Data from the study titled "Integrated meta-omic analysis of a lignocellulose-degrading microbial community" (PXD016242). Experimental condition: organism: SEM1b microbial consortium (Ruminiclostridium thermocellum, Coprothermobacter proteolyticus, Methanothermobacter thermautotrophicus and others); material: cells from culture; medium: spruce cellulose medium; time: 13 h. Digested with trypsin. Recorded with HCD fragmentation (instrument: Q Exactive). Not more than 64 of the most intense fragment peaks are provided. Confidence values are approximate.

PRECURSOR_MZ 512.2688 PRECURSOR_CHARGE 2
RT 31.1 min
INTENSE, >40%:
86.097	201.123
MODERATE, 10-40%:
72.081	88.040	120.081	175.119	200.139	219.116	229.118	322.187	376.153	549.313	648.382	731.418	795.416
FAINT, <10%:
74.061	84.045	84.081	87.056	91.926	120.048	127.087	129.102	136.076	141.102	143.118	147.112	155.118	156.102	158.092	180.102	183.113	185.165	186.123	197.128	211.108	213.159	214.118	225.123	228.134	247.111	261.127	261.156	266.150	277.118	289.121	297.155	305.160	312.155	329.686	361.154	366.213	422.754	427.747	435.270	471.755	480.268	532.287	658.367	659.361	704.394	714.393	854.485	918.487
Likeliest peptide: DIM[+15.9949]VNIFR
Match confidence: firm, 99%
Not ruled out: -
Modified residues: oxidation on M3
Theoretical neutral mass: 1022.5219 Da
Precursor error: +1.1 ppm
Intensity explained: 76%
Bond coverage: 6 of 7
From protein: Glutamate dehydrogenase (Cthe_0374, A3DCD3)
Position in protein: 401-408
Peak identities:
y1	175.12
y2	322.19
y3	435.27
y4	549.31
y5	648.38
y6	795.42
b2	229.12
b3	376.15
y1-17	158.09
y2-17	305.16
y4-17	532.29
y6-64	731.42
b2-18	211.11
b3-64	312.16
a1	88.04
a2	201.12
precursor-64^2+	480.27
int VN-28	186.12
int NI-28	200.14
int VN	214.12
int M[+15.9949]V-28	219.12
int NI	228.13
int M[+15.9949]V	247.11
int IM[+15.9949]	261.13
int M[+15.9949]VN	361.15
imm V	72.08
imm L/I	86.10
imm N	87.06
imm F	120.08